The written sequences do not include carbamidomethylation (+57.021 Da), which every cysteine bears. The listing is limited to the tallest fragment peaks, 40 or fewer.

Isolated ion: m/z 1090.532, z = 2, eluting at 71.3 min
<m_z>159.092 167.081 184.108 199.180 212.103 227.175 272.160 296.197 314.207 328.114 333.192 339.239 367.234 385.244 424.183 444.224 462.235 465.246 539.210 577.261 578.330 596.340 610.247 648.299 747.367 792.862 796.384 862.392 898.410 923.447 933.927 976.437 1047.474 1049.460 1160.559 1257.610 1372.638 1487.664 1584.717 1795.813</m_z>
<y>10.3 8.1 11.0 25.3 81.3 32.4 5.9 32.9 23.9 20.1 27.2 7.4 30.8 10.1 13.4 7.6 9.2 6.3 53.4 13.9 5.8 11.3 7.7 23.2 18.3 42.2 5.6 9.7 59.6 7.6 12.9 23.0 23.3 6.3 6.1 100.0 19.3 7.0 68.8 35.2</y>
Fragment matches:
mz,ion
1257.610,y11
212.103,internal PN
1584.717,y14
898.410,y16^2+
539.210,internal PNPDD
792.862,y14^2+
1795.813,y16
296.197,b3-H2O
227.175,b2
367.234,b4-H2O
333.192,y2
199.180,a2
314.207,b3
1047.474,y9
648.299,y5
976.437,y8
328.114,internal PDD
1372.638,y12
747.367,y6
577.261,y4
424.183,internal PNPD
933.927,y17^2+
596.340,b6
184.108,internal PN-CO
159.092,imm. W
385.244,b4
862.392,y7
462.235,y3
923.447,b9
444.224,y3-H2O
1487.664,y13
1160.559,y10
272.160,internal LSA
578.330,b6-H2O
Likeliest peptide: LLSAPNPDDPLANDVADEWK
How sure: 0.99
PTMs: none | Chemical formula: C96H146N24O34 | Cleavages seen: 16 of 19 | From protein: UBC core domain-containing protein (PLOB_00006810, A0ABN8QHH7) | Organism: Porites lobata | Observed mass: 2179.049 Da | Residues the ladder does not order: P5-N6, W19-K20

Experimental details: The biological material was derived from Porites lobata. Coral host S9 fraction in 6 M urea, centrifuged to remove zooxanthellae; reduced, alkylated, trypsin-digested; nanoLC C18 (5-35% acetonitrile, 90 min) on Q Exactive, top-20 DDA, triplicate injections, QC every 5th injection. Digestion protease: trypsin. Data were collected with HCD fragmentation on Q Exactive.